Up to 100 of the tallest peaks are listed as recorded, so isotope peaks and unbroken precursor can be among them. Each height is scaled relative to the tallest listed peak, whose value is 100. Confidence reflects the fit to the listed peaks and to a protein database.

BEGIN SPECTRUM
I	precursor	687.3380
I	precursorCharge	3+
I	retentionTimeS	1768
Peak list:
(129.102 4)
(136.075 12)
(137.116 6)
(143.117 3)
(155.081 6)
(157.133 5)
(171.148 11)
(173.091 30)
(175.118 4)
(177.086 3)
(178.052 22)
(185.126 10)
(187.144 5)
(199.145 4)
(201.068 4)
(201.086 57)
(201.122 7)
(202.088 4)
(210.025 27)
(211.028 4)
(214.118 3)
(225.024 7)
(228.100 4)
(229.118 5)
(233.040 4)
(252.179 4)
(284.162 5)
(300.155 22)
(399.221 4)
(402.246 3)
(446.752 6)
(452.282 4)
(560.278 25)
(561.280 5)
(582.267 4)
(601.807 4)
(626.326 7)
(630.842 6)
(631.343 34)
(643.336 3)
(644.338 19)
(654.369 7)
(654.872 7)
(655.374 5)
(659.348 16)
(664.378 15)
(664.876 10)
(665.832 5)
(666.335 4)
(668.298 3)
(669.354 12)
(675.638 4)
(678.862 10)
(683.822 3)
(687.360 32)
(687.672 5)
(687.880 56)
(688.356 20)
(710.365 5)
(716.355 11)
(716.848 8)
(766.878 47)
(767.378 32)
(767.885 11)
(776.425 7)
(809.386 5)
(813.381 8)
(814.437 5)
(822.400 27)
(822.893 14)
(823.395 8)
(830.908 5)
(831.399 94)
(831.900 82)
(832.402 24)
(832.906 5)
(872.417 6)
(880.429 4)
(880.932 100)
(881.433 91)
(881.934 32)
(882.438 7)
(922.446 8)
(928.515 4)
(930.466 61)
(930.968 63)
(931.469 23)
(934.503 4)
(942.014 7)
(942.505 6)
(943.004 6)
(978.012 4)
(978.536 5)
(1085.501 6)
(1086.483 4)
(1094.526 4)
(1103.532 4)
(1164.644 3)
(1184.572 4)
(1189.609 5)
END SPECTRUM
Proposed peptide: AEVVETTQVYTEEETR[Label:13C(6)15N(4)]R[Label:13C(6)15N(4)] [99%]
PTMs: a heavy SILAC label on R16 and a heavy SILAC label on R17
Calculated mass: 2058.9973 Da
Precursor mass error: -2.5 ppm
Share of listed intensity explained: 63%
Taxon: Homo sapiens
Neutral mass: 2058.992 Da
Fragment matches:
* 880.932 = y14^2
* 831.399 = y13^2
* 881.433 = y14^2+i
* 831.900 = y13^2+i
* 930.968 = y15^2+i
* 930.466 = y15^2
* 201.086 = b2
* 766.878 = y12^2
* 881.934 = y14^2+2i
* 767.378 = y12^2+i
* 173.091 = a2
* 822.400 = y6-NH3
* 832.402 = y13^2+2i
* 931.469 = y15^2+2i
* 300.155 = b3
* 136.075 = imm. Y
* 716.355 = y11^2
* 171.148 = internal-VV-CO
* 767.885 = y12^2+2i
* 185.126 = y1
* 922.446 = y7-H2O
* 201.122 = internal-EV-CO
* 882.438 = y14^2+3i
* 1085.501 = y8-H2O
* 872.417 = y14-NH3^2
* 832.906 = y13^2+3i
* 710.365 = y5
* 665.832 = y10^2
* 229.118 = internal-EV
* 1184.572 = y9-H2O
* 452.282 = y3
* 1103.532 = y8
* 202.088 = b2+i
* 199.145 = internal-VV
* 601.807 = y9^2
* 399.221 = b4
* 1086.483 = y8-NH3
* 666.335 = y10^2+i

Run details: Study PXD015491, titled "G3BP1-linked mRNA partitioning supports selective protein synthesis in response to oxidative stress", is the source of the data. Organism of origin: Homo sapiens. The sample: strain: PC-3; material: cells; extract: streptavidin pull-down of APEX-biotinylated proteins; silac mix: light empty-vector APEX control and heavy APEX-G3BP1. Protease: trypsin. Which instrument and fragmentation? Orbitrap Fusion Lumos and HCD.